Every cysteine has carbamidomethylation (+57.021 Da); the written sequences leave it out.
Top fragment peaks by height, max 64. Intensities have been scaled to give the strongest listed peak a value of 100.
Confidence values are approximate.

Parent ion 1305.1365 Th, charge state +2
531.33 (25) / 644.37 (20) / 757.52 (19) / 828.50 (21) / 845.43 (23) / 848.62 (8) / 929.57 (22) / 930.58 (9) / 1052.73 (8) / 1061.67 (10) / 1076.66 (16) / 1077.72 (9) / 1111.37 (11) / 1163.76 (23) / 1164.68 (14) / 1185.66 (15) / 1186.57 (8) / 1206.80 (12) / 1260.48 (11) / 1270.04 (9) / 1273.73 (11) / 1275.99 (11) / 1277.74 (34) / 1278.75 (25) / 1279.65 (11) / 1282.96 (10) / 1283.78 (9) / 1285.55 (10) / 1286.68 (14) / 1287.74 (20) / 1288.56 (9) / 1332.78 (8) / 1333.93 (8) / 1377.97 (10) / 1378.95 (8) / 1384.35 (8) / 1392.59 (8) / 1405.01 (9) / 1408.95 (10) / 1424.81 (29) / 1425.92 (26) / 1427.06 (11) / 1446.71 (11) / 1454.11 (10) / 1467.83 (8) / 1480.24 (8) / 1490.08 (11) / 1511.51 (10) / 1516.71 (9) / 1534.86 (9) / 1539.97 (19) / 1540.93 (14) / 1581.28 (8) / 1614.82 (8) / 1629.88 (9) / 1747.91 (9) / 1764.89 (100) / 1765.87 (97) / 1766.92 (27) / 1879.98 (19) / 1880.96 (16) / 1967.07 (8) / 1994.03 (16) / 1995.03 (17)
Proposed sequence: WTTVQNDPQDFNSFTALLGIADR
Chance of being right: 99%
Modified residues: none
Formula: C116H173N31O38
Monoisotopic mass: 2608.2558 Da
Intensity explained: 68%
Backbone bonds with an ion: 14 of 22
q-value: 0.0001
Protein match: Suppressor of forked domain-containing protein (CHLRE_16g670300v5, A0A2K3CUA0)
Organism: Chlamydomonas reinhardtii
Residues whose order the peaks leave open: W1-T3, P8-Q9, T15-A16, G19-R23
Interpreted peaks: y5 531.33; y6 644.37; y7 757.52; y8 or b7-NH3 828.50; b7 845.43; y9 929.57; y9 isotope 930.58; y19^2+ 1061.67; y10 1076.66; y10 isotope 1077.72; y20^2+ 1111.37; y11 1163.76; y11 isotope 1164.68; b10 1185.66; b10 isotope 1186.57; y12 1277.74; y12 isotope 1278.75; b11 1332.78; b11 isotope 1333.93; y13 1424.81; y13 isotope 1425.92; b12 1446.71; b13-NH3 1516.71; y14 1539.97; y14 isotope 1540.93; y16-NH3 1747.91; y16 1764.89; y16 isotope 1765.87; y17 1879.98; y17 isotope 1880.96; y18 1994.03; y18 isotope 1995.03

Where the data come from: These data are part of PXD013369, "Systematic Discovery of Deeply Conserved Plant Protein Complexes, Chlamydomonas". The sample analysed here came from Chlamydomonas reinhardtii. Conditions of this sample: run type: fraction series; material: whole cells; fraction: 50. Protease: trypsin. These are CID spectra. The fragment scans are low resolution (about ±0.5 m/z).